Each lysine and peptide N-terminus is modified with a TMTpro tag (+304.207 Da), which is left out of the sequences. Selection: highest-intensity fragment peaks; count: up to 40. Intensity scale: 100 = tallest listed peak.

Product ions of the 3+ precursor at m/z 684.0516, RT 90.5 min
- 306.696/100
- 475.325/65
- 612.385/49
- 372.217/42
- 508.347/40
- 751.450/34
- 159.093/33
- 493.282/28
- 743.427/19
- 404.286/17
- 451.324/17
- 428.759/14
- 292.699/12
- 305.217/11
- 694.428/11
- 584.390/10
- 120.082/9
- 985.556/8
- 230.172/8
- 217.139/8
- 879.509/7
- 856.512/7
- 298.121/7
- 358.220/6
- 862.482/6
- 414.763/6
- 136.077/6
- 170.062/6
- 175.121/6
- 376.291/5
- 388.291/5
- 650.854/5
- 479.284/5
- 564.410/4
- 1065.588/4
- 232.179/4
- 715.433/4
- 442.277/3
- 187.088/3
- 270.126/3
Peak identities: {"y1 +K": 451.324, "y2 +G": 508.347, "y3 +W": 694.428, "y4 +G": 751.450, "y5 +Q": 879.509, "y6 +W": 1065.588, "b1 +V": 404.286, "b2 +A": 475.325, "b3 +H": 612.385, "b3++": 306.696, "b4 +M": 743.427, "b4++": 372.217, "b5 +I": 856.512, "b5++": 428.759, "b6 +E": 985.556, "b6++": 493.282, "y5-NH3": 862.482, "a1": 376.291, "a3": 584.390, "a4": 715.433, "immonium W": 159.093, "cleaved tag": 305.217}
Best match: VAHMIEWQGWGK, 0.99
Modifications: only the fixed ones
Calculated mass: 2049.1115 Da
Mass error: +10.4 ppm
Matched intensity: 83%
Cleavages seen: 11 of 11
Source protein: Protein FAM131B (Fam131b, Q3TY60)
Location: 82-93
Measured neutral mass: 2049.133 Da

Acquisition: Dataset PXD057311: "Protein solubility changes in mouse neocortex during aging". Organism(s): Mus musculus. Recorded for this sample: run type: fraction series; material: neocortex; fraction: basic pH fraction 30. The peptides result from digestion with trypsin. Run on Orbitrap Exploris 480, fragmented with HCD.